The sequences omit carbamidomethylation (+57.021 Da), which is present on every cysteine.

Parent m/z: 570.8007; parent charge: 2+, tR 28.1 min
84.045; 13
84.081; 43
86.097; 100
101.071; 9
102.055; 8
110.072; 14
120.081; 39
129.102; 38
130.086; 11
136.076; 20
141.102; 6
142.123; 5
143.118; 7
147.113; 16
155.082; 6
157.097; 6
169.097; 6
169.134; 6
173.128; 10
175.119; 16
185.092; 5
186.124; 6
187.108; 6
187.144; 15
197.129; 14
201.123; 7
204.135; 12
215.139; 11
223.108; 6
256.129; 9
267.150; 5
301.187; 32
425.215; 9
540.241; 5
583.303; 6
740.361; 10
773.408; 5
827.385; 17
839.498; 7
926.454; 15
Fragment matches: y1 at 175.12, y3 at 425.22, y4 at 540.24, y6 at 740.36, y7 at 827.39, y8 at 926.45, b2 at 215.14, b2-H2O at 197.13, a2 at 187.14, internal-VS-H2O at 169.10, internal-TV-CO at 173.13, internal-VS at 187.11, internal-TV at 201.12, imm L/I at 86.10, imm Y at 136.08
Potential peptides:
1) LTVSSLDYSR, 0.99
Chemical formula: C49H81N13O18
Bond coverage: 6 of 9
From protein: Rapamycin-insensitive companion of mTOR (RICTOR, Q6R327)
Position in protein: 700-709
Precursor neutral mass: 1139.587 Da
Order not fixed by the main ion series: L1-T2, S5-L6, Y8-S9

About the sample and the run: The sample analysed here came from Homo sapiens. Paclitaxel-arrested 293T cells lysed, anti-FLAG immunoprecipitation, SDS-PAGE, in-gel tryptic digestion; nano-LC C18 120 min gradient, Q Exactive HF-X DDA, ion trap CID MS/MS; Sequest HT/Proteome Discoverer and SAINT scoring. Experimental condition: strain: HEK293T; material: cells; treatment: paclitaxel (mitotic arrest); time: mitosis; medium: DMEM with 10% fetal bovine serum; extract: anti-FLAG immunoprecipitation, in-gel digest. Proteolysis: trypsin. Fragment ions were generated by HCD.